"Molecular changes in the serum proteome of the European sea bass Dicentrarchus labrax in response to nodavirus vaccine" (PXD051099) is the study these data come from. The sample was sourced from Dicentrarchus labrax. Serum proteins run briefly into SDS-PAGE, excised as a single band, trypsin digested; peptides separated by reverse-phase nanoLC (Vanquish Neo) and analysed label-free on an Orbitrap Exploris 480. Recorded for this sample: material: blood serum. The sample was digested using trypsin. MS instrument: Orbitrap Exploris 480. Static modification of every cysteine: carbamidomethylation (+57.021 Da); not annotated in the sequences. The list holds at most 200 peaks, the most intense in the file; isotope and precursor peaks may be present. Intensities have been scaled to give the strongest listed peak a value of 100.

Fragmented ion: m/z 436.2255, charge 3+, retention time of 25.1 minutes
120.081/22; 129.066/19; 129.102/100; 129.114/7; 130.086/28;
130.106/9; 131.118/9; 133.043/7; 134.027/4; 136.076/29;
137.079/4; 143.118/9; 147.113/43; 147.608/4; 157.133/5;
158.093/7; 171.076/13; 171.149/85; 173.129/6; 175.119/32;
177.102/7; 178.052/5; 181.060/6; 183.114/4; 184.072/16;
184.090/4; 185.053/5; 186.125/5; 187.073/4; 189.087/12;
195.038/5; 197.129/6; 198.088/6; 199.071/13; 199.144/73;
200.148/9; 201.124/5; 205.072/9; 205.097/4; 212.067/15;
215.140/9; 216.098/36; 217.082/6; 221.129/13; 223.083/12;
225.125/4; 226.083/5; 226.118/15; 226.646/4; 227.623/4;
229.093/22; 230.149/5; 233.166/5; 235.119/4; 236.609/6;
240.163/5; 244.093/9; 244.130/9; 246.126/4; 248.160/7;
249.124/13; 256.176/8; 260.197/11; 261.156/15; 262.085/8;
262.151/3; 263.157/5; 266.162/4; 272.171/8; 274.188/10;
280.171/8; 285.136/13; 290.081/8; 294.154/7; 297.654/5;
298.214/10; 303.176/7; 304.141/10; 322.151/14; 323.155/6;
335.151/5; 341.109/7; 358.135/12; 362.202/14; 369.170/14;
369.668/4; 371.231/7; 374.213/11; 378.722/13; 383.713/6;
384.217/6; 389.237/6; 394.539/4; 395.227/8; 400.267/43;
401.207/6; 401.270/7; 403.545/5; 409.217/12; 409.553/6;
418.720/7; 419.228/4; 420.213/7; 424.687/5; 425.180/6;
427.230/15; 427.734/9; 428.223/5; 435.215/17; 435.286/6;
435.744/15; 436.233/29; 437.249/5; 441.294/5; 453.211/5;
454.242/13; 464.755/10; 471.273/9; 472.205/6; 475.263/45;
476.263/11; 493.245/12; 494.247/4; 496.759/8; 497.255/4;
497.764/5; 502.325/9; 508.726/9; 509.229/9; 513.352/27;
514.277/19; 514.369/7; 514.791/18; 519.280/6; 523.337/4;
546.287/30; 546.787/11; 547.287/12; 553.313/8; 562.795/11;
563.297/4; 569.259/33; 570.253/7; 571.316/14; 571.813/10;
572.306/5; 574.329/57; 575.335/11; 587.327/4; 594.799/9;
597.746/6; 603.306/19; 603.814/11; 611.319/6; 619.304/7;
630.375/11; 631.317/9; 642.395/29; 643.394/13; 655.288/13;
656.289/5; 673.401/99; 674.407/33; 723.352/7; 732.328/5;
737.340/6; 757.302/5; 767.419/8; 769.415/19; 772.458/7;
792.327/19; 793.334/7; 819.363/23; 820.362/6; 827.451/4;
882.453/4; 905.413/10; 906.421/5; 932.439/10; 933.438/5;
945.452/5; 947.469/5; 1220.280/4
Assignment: TNVRVPM[Oxidation]MTNK 90%; else TNVRVPMM[Oxidation]TNK 5%
Mods: oxidation on M7 | Molecular formula: C53H95N17O17S2 | Calculated monoisotopic mass: 1305.6533 Da | Precursor mass error: +1.0 ppm | Bond coverage: 9 of 10 | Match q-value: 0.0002 | Protein: Serpin peptidase inhibitor, clade D (heparin cofactor), member 1 (serpind1, A0A8C4F9N2) | Location: 324-334 | Neutral mass: 1305.655 Da | Order taken from the database: P6-M7
Fragment matches under the best match: 129.102 -> y1-H2O, 129.114 -> imm(R), 130.086 -> y1-NH3, 130.106 -> y1-H2O isotope, 147.113 -> y1, 198.088 -> b2-H2O, 199.071 -> b2-NH3, 216.098 -> b2, 227.623 -> b4-NH3++, 244.130 -> y2-NH3, 261.156 -> y2, 362.202 -> y3, 369.170 -> y6++, 369.668 -> y6++ isotope, 454.242 -> b4-NH3, 464.755 -> y8-CH4SO++, 471.273 -> b4, 493.245 -> y4, 494.247 -> y4 isotope, 496.759 -> y8++, 546.287 -> y9++, 546.787 -> y9++ isotope, 547.287 -> y9++ 2nd isotope, 553.313 -> b5-NH3, 594.799 -> y10-NH3++, 603.306 -> y10++, 737.340 -> y6, 819.363 -> y7-NH3, 820.362 -> y7-NH3 isotope, 945.452 -> b8
Likely interfering peptide: VVVVTAGAR/2 at m/z 436.27, with 175.119 -> y1, 199.144 -> b2, 298.214 -> b3, 303.176 -> y3, 374.213 -> y4, 475.263 -> y5, 574.329 -> y6, 673.401 -> y7